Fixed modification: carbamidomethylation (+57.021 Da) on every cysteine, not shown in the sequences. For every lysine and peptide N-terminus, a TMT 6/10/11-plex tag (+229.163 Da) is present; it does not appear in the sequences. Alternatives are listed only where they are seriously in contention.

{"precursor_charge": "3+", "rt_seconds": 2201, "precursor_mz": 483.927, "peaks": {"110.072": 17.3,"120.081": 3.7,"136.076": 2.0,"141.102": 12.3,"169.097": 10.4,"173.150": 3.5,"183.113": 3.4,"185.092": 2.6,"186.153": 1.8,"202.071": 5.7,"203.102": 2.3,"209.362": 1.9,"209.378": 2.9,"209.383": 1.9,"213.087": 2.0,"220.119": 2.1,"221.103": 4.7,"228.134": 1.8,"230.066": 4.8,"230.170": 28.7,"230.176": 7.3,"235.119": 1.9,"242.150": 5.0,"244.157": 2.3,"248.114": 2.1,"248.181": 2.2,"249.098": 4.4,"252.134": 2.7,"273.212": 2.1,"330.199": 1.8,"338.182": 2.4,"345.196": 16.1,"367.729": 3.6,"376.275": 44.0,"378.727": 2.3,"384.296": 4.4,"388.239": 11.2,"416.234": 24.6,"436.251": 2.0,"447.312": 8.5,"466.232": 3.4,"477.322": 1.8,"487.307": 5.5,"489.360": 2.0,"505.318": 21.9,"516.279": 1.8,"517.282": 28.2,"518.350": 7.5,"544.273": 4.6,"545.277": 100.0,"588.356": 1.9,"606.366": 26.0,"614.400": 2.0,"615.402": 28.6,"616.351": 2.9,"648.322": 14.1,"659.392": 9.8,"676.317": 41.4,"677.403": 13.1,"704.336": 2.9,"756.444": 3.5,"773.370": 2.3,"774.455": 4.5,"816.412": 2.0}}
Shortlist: {"DAEMPATEK": "99%"}
Elemental formula: C56[13C]8H106N12[15N]2O21S; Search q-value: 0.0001; Protein match: Filamin-A (FLNA, P21333); Protein positions: 25-33; Organism: Homo sapiens; Order not shown by the fragments: none
Fragment assignments: 376.275 (y1), 505.318 (y2), 606.366 (y3), 677.403 (y4), 774.455 (y5), 345.196 (b1), 416.234 (b2), 545.277 (b3), 676.317 (b4), 773.370 (b5), 487.307 (y2-H2O), 244.157 (y2-H2O^2+), 588.356 (y3-H2O), 659.392 (y4-H2O), 330.199 (y4-H2O^2+), 756.444 (y5-H2O), 378.727 (y5-H2O^2+), 388.239 (a2), 517.282 (a3), 648.322 (a4), 141.102 (int. PA-CO), 169.097 (int. PA), 230.170 (tag ion)

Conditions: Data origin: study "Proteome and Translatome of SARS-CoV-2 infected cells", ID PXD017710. Sampled organism(s): Homo sapiens. Human cells were infected with SARS-CoV-2 and their proteome and translatome were profiled at 2, 6, 10 and 24 hours after infection. Samples were multiplexed with TMT labelling, with a bridge channel of control sample, and the pooled multiplex was fractionated by high-pH reversed-phase chromatography. Recorded for this sample: run type: fraction series; material: cells; fraction: 1. The digesting enzyme was trypsin. MS/MS on Q Exactive HF, fragmentation by HCD.